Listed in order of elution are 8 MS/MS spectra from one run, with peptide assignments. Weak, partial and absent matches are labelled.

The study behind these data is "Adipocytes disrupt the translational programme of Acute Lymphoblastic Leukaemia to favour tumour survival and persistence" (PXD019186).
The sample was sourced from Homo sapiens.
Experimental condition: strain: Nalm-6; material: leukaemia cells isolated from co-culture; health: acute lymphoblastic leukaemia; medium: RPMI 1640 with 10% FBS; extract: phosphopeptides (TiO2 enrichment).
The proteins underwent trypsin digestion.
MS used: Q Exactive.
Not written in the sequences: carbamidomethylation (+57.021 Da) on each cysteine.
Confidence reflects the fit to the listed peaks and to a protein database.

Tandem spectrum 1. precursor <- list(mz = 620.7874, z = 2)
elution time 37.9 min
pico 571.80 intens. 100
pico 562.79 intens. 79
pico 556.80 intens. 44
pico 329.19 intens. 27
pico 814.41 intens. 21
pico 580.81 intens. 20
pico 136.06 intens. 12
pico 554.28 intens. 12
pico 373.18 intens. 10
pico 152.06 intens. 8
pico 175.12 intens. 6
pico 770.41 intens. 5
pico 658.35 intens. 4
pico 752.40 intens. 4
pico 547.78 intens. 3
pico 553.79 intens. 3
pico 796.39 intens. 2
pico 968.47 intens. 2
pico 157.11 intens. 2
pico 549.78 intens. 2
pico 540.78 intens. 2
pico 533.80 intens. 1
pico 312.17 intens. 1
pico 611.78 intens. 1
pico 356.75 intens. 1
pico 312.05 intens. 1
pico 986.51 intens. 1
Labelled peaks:
y1 175.12
y3 329.19
b3 373.18
b6 658.35
y1-H2O 157.11
y3-NH3 312.17
y8-H3PO4 770.41
y10-H3PO4 986.51
b8-H3PO4 814.41
b10-H3PO4 968.47
precursor-H3PO4^2 571.80
precursor-H2O^2 611.78
Putative peptide: RTDALTSS(ph)PGR (0.85); else RTDALTS(ph)SPGR (0.15)
These differ only in where the modification sits.
Intensity explained: 48%; Backbone bonds with an ion: 4 of 10; Stretches of unproven order: R1-D3, A4-T6, S7-S8, P9-G10

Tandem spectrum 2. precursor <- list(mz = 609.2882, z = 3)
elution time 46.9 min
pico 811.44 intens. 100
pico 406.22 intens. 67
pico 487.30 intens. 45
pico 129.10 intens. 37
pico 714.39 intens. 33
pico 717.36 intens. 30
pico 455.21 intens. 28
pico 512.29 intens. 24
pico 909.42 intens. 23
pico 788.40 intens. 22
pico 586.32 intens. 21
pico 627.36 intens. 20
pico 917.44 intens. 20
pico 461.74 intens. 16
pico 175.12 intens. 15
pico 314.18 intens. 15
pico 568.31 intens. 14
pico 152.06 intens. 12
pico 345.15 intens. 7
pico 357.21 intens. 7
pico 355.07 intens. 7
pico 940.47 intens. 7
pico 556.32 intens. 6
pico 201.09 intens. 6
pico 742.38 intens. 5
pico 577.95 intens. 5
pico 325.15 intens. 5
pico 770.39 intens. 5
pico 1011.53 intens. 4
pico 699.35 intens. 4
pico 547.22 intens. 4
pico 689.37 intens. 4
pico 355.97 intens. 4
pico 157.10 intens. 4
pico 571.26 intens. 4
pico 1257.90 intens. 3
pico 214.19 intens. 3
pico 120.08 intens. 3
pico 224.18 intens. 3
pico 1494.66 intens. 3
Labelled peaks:
y1 175.12
y4 487.30
y8 909.42
y8^2 455.21
b3 357.21
b6 586.32
b7 717.36
b8 788.40
b9 917.44
y5-H3PO4 556.32
y6-H3PO4 627.36
y6-H3PO4^2 314.18
y7-H3PO4 714.39
y8-H3PO4 811.44
y8-H3PO4^2 406.22
y9-H3PO4 940.47
y10-H3PO4 1011.53
b2-H2O 224.18
b6-H2O 568.31
b7-H2O 699.35
b8-H2O 770.39
a2 214.19
a7 689.37
int. AE 201.09
Putative peptide: KIDAGTMAEPSAS(ph)PSKR (0.99)
Intensity explained: 78%; Backbone bonds with an ion: 7 of 16; Stretches of unproven order: K1-D3, A4-T6, P10-S13, P14-K16

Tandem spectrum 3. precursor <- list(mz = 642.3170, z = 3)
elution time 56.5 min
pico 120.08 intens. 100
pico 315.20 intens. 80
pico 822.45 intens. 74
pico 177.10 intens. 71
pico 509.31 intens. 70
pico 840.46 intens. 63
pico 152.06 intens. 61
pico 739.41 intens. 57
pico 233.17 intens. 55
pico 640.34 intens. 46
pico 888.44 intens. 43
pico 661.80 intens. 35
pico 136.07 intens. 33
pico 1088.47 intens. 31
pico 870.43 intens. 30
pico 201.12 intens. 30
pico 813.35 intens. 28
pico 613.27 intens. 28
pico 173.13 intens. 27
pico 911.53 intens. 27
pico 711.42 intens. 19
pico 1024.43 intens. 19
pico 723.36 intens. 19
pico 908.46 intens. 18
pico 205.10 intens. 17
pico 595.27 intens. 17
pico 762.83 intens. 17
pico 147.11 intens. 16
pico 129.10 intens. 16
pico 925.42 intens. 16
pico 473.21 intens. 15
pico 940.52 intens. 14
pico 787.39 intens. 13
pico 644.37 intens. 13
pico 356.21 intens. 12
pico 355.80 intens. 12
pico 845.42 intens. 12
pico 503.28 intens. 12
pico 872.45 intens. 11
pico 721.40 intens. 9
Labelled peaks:
y1 147.11
y3 315.20
y5 503.28
b6 640.34
b7 739.41
b8 840.46
y1-H2O 129.10
y2-NH3 201.12
y8-H3PO4 787.39
y9-H3PO4 888.44
b7-H2O 721.40
b8-H2O 822.45
a7 711.42
Putative peptide: ESRPGLVTVTS(ph)SQSTPAK (0.45); else ESRPGLVTVTSS(ph)QSTPAK (0.30); else ESRPGLVTVT(ph)SSQSTPAK (0.05)
These differ only in where the modification sits.

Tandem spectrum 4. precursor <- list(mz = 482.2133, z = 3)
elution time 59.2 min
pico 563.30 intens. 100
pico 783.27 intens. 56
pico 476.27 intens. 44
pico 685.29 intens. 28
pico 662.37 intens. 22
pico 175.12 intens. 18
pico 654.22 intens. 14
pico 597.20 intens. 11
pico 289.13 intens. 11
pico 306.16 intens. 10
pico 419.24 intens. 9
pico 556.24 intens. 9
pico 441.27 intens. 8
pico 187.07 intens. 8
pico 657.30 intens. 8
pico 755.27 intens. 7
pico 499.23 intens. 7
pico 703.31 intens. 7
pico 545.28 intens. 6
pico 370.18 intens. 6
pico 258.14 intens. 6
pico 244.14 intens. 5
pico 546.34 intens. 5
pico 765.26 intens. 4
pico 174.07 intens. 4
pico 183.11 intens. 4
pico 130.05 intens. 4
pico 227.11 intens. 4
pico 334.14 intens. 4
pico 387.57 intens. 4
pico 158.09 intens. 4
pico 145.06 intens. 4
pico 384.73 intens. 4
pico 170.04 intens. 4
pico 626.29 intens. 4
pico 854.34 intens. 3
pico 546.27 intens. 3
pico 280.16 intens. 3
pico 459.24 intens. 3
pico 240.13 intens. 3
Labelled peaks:
y1 175.12
y2 306.16
y3 419.24
y4 476.27
y5 563.30
y6 662.37
b2 244.14
b5 597.20
b6 654.22
b7 783.27
y1-NH3 158.09
y2-NH3 289.13
y4-NH3 459.24
y5-H2O 545.28
y5-NH3 546.27
b2-NH3 227.11
b4-H3PO4 370.18
b5-H3PO4 499.23
b6-H3PO4 556.24
b7-H3PO4 685.29
b7-H2O 765.26
a7 755.27
int. SG 145.06
int. SGL-H2O 240.13
int. SGL 258.14
Putative peptide: SRS(ph)GEGEVSGLMR (0.98)
Intensity explained: 84%; Backbone bonds with an ion: 9 of 12; Stretches of unproven order: S1-R2, S3-E5

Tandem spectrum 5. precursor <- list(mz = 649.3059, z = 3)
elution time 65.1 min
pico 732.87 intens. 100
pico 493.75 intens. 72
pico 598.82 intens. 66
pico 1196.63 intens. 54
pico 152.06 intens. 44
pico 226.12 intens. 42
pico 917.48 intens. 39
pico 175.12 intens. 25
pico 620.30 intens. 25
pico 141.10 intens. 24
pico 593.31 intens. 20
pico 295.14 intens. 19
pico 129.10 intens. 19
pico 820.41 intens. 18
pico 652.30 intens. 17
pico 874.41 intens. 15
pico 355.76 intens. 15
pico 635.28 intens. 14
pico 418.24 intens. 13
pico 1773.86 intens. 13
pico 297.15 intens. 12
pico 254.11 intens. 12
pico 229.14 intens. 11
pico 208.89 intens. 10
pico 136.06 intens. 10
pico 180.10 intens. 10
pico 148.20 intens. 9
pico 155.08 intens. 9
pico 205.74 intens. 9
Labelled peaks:
y1 175.12
y3 418.24
y5 620.30
y7 820.41
y8 917.48
b3 226.12
b4 297.15
b8 652.30
y9-H3PO4^2 493.75
y11-H3PO4 1196.63
y11-H3PO4^2 598.82
y14-H3PO4^2 732.87
b8-NH3 635.28
a2 141.10
int. PG 155.08
Putative peptide: APGASPGNPLS(ph)PSLSDKDR (0.99)
Intensity explained: 71%; Backbone bonds with an ion: 8 of 18; Stretches of unproven order: A1-G3, S5-N8, P9-S11, S13-L14, S15-D16, K17-D18

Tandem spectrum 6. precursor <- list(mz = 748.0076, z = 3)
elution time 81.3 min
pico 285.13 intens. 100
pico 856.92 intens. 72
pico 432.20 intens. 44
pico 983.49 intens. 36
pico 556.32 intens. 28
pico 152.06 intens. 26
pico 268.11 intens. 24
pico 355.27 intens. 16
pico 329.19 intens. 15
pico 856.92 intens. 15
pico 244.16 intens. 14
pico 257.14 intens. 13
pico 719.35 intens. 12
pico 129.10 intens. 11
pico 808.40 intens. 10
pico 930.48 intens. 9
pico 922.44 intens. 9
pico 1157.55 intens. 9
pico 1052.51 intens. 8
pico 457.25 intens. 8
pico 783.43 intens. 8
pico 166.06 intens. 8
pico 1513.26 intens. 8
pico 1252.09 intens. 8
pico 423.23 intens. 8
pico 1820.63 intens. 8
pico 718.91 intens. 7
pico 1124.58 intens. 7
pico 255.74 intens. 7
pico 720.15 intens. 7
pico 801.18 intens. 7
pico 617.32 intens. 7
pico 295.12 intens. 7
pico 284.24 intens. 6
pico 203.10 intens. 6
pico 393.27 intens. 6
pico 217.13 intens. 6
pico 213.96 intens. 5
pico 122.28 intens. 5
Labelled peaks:
y3 329.19
y4 457.25
y5 556.32
y9 983.49
b2 285.13
b3 432.20
y10-H3PO4 1052.51
y15-H3PO4^2 808.40
y16-H3PO4^2 856.92
a2 257.14
int. PPLD 423.23
Putative peptide: FHFPPLDTHS(ph)PTNDVQPGR (0.85)
Intensity explained: 56%; Backbone bonds with an ion: 6 of 18; Stretches of unproven order: F1-H2, P4-S10, P11-D14, P17-R19

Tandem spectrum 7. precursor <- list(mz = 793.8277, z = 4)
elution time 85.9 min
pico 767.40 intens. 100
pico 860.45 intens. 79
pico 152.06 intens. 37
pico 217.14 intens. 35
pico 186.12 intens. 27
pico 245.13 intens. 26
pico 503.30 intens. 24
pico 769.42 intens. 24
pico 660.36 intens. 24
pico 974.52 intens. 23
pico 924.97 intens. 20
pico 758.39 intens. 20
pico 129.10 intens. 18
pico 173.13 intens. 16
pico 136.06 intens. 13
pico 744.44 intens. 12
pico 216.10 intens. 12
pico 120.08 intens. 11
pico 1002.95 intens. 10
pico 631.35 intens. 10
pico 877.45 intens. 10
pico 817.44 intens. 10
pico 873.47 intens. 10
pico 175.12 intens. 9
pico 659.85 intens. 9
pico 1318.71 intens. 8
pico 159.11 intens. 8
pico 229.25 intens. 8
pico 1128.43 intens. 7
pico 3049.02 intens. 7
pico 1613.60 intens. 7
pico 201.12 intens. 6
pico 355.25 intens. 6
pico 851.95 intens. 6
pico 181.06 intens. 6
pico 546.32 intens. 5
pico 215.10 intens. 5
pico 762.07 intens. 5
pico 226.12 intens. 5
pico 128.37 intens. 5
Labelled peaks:
y1 175.12
y4 503.30
y5 631.35
y6 744.44
y7 873.47
y8 974.52
y11 1318.71
y11^2 659.85
y13^2 767.40
y15^2 860.45
y16^2 924.97
b2 245.13
y3-H2O^2 186.12
y13-H2O^2 758.39
a2 217.14
int. SQ 216.10
Putative peptide: MLAES(ph)DES(ph)GDEESVSQTDKTELQNTLR (0.90)
Intensity explained: 62%; Backbone bonds with an ion: 11 of 26; Stretches of unproven order: M1-L2, A3-E11, S13-V14, S15-Q16, T17-K19, N24-L26

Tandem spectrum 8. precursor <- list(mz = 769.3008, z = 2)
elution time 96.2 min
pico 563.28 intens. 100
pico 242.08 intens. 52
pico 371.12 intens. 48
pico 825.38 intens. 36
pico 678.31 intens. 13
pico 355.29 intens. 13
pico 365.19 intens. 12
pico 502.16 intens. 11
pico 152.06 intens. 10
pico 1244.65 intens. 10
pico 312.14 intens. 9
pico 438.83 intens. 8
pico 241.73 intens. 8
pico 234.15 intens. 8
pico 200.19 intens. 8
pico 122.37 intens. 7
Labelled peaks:
y2 234.15
y3 365.19
y5 563.28
y6 678.31
y7 825.38
b3-H3PO4 242.08
b4-H3PO4 371.12
b5-H3PO4 502.16
Putative peptide: S(ph)GDEMIFDPTMSK (0.99)
Intensity explained: 79%; Backbone bonds with an ion: 5 of 12; Stretches of unproven order: S1-I6, P9-T10, S12-K13